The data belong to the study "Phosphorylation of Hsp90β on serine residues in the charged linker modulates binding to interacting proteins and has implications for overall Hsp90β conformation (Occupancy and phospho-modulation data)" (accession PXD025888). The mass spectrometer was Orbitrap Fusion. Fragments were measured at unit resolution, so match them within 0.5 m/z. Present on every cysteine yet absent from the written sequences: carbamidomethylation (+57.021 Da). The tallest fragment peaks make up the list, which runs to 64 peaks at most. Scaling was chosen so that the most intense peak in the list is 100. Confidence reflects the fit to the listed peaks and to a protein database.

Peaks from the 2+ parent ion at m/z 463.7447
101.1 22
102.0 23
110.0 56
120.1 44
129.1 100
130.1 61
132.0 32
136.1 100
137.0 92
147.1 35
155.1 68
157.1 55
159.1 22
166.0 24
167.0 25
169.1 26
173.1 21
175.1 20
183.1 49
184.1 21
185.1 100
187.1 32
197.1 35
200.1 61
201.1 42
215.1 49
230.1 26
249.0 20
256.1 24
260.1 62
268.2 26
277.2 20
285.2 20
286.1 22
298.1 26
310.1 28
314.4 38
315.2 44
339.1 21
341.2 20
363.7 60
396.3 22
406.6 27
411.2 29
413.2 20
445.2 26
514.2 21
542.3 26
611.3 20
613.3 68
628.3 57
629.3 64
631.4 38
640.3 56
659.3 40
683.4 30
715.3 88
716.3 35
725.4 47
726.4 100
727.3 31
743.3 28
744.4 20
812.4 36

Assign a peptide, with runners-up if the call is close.
SLPSEVER(+10.01)
P(correct): 0.99

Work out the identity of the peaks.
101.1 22 unassigned
102.0 23 unassigned
110.0 56 unassigned
120.1 44 unassigned
129.1 100 unassigned
130.1 61 unassigned
132.0 32 unassigned
136.1 100 unassigned
137.0 92 unassigned
147.1 35 unassigned
155.1 68 unassigned
157.1 55 unassigned
159.1 22 unassigned
166.0 24 unassigned
167.0 25 y1-18
169.1 26 unassigned
173.1 21 a2
175.1 20 unassigned
183.1 49 b2-18
184.1 21 unassigned
185.1 100 y1
187.1 32 unassigned
197.1 35 unassigned
200.1 61 unassigned
201.1 42 unassigned
215.1 49 unassigned
230.1 26 unassigned
249.0 20 unassigned
256.1 24 unassigned
260.1 62 unassigned
268.2 26 unassigned
277.2 20 unassigned
285.2 20 unassigned
286.1 22 unassigned
298.1 26 b3
310.1 28 unassigned
314.4 38 unassigned
315.2 44 y5^2
339.1 21 unassigned
341.2 20 unassigned
363.7 60 y6^2
396.3 22 unassigned
406.6 27 unassigned
411.2 29 unassigned
413.2 20 y3
445.2 26 unassigned
514.2 21 b5
542.3 26 y4
611.3 20 y5-18
613.3 68 b6
628.3 57 unassigned
629.3 64 y5
631.4 38 unassigned
640.3 56 unassigned
659.3 40 unassigned
683.4 30 unassigned
715.3 88 unassigned
716.3 35 unassigned
725.4 47 unassigned
726.4 100 y6
727.3 31 y6+i
743.3 28 unassigned
744.4 20 unassigned
812.4 36 unassigned

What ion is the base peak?
m/z 726.4 is y6: the last 6 residues (PSEVER), charge 1+.

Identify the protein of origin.
Centromere-associated protein E (CENPE, Q02224), residues 751 to 758.

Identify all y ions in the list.
y1, y3, y4, y5 and y6.

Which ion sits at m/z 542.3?
Identity of m/z 542.3: y4 - the last 4 residues (EVER), charge 1+.